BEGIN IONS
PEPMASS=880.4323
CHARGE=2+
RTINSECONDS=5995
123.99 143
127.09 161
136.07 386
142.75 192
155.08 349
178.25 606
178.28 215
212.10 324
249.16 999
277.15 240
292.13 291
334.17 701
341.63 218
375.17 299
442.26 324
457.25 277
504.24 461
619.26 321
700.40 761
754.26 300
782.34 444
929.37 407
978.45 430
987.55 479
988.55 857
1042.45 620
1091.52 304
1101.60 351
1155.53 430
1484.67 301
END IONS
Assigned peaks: 504.24 (y5), 619.26 (y6), 782.34 (y7), 929.37 (y8), 1042.45 (y9), 1155.53 (y10), 277.15 (b2), 334.17 (b3), 978.45 (y9-CH4SO), 700.40 (b7-H2O), 249.16 (a2), 292.13 (YGA internal), 136.07 (immonium Y)
Leading candidate: LYGASLLLM(ox)YDGDANK, confident, 99%
Explained intensity: 53%; Bond coverage: 8 of 15; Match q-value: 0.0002; Neutral mass: 1758.850 Da; Residues the ladder does not order: L1-Y2, A4-L6, G12-K16

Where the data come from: Recorded for this sample: organism: Saccharomyces cerevisiae. Proteins were proteolysed with trypsin. Fragmentation technique: HCD.